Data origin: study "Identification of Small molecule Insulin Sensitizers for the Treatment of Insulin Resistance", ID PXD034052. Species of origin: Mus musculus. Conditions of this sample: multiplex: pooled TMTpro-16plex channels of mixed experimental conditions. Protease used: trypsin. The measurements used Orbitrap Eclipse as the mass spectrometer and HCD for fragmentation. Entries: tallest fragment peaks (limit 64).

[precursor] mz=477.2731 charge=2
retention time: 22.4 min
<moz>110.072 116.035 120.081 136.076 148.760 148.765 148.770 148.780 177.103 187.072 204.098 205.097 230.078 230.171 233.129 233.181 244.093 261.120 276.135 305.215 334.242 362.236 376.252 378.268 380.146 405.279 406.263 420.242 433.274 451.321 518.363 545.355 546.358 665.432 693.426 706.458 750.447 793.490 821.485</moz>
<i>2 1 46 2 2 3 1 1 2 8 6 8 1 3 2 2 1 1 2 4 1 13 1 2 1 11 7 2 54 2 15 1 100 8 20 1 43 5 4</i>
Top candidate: (tmtpro)-GALFGAN
Estimated probability: 0.99
Other candidates: none in contention
Modified residues: a TMTpro tag on the N-terminus
Error: +1.4 ppm
Share of listed intensity explained: 91%
Backbone bonds with an ion: 6 of 6
Protein match: V-type proton ATPase subunit E 1 (Atp6v1e1, P50518)
Position in protein: 213-219
Protein's organism: Mus musculus
Cleavage: one end was not made by the enzyme
Stretches of unproven order: none
Annotated peaks: 204.098 is y2; 261.120 is y3; 362.236 is b1; 433.274 is b2; 546.358 is b3; 693.426 is b4; 750.447 is b5; 821.485 is b6; 116.035 is y1-NH3; 187.072 is y2-NH3; 244.093 is y3-NH3; 334.242 is a1; 405.279 is a2; 518.363 is a3; 665.432 is a4; 793.490 is a6; 177.103 is FG-CO internal; 205.097 is FG internal; 276.135 is FGA internal; 120.081 is imm. F; 305.215 is tag ion